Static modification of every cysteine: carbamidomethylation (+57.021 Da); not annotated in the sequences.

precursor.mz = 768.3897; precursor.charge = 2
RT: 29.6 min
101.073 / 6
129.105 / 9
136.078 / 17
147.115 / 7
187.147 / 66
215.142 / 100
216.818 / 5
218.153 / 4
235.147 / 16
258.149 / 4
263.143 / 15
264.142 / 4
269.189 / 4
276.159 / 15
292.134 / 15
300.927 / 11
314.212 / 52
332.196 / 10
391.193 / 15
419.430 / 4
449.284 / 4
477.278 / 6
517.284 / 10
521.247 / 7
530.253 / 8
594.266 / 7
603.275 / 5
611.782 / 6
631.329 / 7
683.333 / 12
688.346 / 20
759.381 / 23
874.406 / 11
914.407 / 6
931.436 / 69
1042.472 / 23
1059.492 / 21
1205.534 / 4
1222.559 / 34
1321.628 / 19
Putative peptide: TIVYQGDAGNGQNAK
Certainty: confident
Mass error: +17.7 ppm
Intensity explained: 88%
Cleavages seen: 12 of 14
Source protein: Beta-hydroxyacid dehydrogenase (Acts on 3-hydroxypropionate with NADP) (ohaC, A0A1D2LZN7)
Residues: 157-171
Neutral mass: 1534.765 Da
Stretches of unproven order: T1-I2, G11-Q12
What each peak is:
101.073 / 6 <imm(Q)>
129.105 / 9 <y1-H2O>
136.078 / 17 <imm(Y)>
147.115 / 7 <y1>
187.147 / 66 <a2>
215.142 / 100 <b2>
216.818 / 5 <unknown>
218.153 / 4 <y2>
235.147 / 16 <int VY-CO>
258.149 / 4 <unknown>
263.143 / 15 <int VY>
264.142 / 4 <unknown>
269.189 / 4 <unknown>
276.159 / 15 <unknown>
292.134 / 15 <int YQ>
300.927 / 11 <unknown>
314.212 / 52 <b3>
332.196 / 10 <y3>
391.193 / 15 <unknown>
419.430 / 4 <unknown>
449.284 / 4 <a4>
477.278 / 6 <b4>
517.284 / 10 <y5>
521.247 / 7 <y11-H2O(2+)>
530.253 / 8 <y11(2+)>
594.266 / 7 <unknown>
603.275 / 5 <y12-NH3(2+)>
611.782 / 6 <y12(2+)>
631.329 / 7 <y6>
683.333 / 12 <unknown>
688.346 / 20 <y7>
759.381 / 23 <y8>
874.406 / 11 <y9>
914.407 / 6 <y10-NH3>
931.436 / 69 <y10>
1042.472 / 23 <y11-NH3>
1059.492 / 21 <y11>
1205.534 / 4 <y12-NH3>
1222.559 / 34 <y12>
1321.628 / 19 <y13>

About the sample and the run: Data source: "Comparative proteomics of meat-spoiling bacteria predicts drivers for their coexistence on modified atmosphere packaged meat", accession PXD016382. Conditions of this sample: material: bacterial cells; medium: meat simulation medium; time: exponential growth phase. Proteolysis was carried out with trypsin. Fragmentation was carried out by HCD, with Q Exactive HF-X as the instrument.